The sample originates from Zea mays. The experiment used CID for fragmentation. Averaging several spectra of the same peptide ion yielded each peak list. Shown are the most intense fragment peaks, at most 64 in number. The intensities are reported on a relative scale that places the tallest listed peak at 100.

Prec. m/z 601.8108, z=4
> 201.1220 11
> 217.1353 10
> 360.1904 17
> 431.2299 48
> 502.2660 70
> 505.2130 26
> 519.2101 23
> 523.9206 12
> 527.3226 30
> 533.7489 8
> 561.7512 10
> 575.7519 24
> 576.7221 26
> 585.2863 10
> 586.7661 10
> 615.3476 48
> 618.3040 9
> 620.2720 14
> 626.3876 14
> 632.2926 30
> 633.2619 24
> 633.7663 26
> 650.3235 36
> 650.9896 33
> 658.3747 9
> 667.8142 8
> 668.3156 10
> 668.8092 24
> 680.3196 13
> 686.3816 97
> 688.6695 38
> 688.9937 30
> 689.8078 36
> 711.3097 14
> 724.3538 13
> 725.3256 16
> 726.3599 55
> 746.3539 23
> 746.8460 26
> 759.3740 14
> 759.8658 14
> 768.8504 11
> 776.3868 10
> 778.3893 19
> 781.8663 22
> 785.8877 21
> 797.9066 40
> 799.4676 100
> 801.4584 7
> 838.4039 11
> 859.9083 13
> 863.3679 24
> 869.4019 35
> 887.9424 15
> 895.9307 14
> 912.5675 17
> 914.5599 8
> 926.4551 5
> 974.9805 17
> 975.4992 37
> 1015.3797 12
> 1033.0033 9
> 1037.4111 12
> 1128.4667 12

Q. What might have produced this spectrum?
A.
#1 AGVLDPDDRAETDHLLALAAGAGR - very high, 99%

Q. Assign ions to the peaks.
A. {"y4": 360.1904, "y5": 431.2299, "y6": 502.2660, "b11-NH3++": 561.7512, "y7": 615.3476, "y19+++": 650.3235, "b7": 668.3156, "y8": 686.3816, "y20+++": 688.6695, "y20+++ M+1": 688.9937, "y21+++": 726.3599, "y22+++": 759.3740, "y23+++": 778.3893, "y9": 799.4676, "b16++": 859.9083, "y18++": 926.4551, "y19++": 974.9805}

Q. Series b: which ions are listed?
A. b7 and b16.

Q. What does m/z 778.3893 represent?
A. The peak at m/z 778.3893 comes from y23+++, that is, the last 23 residues (GVLDPDDRAETDHLLALAAGAGR), charge 3+.

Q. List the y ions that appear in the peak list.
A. y4, y5, y6, y7, y8, y9, y18, y19, y20, y21, y22 and y23.

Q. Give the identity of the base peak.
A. m/z 799.4676, ion y9, the last 9 residues (LALAAGAGR), charge 1+.